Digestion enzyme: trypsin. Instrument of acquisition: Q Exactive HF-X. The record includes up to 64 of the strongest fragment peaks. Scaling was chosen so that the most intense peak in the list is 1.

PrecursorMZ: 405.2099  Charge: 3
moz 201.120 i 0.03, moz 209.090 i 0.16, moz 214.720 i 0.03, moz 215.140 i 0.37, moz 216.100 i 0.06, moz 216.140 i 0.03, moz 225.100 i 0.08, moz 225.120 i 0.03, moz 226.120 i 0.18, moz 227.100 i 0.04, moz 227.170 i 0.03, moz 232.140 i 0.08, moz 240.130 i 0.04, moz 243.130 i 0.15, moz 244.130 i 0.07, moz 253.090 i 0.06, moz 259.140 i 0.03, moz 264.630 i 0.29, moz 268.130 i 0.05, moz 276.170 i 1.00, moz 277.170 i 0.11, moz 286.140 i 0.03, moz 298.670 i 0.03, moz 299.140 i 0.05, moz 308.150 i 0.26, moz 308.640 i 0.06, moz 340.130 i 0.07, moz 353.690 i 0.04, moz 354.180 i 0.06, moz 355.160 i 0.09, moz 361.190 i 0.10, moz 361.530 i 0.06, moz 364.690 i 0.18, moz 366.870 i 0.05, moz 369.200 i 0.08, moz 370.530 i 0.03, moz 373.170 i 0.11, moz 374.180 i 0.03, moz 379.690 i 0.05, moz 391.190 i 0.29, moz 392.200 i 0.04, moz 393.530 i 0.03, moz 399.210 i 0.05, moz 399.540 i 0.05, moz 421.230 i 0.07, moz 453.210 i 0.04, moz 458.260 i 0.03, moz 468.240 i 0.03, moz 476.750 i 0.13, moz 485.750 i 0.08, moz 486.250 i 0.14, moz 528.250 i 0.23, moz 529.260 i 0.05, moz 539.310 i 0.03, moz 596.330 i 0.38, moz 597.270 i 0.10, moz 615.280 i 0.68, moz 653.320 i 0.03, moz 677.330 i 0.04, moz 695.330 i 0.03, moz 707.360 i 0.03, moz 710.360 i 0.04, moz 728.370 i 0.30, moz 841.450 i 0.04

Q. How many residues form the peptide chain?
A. The peptide is 10 residues long.

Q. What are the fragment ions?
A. 276.17 y_2 +TR, 391.19 y_3 +D, 528.25 y_4 +H, 264.63 y_4(2+), 615.28 y_5 +S, 308.15 y_5(2+), 728.37 y_6 +I, 364.69 y_6(2+), 841.45 y_7 +I, 421.23 y_7(2+), 485.75 y_8(2+) +E, 366.87 y_9(3+) +K, 244.13 b_2 +DK, 373.17 b_3 +E, 486.25 b_4 +I, 259.14 y_2-NH3, 597.27 y_5-H2O, 299.14 y_5-H2O(2+), 710.36 y_6-H2O, 476.75 y_8-H2O(2+), 226.12 b_2-H2O, 227.10 b_2-NH3, 355.16 b_3-H2O, 468.24 b_4-H2O, 458.26 a_4, 399.21 prec-H2O(3+), 399.54 prec-NH3(3+), 225.10 internal-SH, 453.21 internal-ISHD

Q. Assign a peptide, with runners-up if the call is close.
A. DKEIISHDTR
Chance of being right: 0.99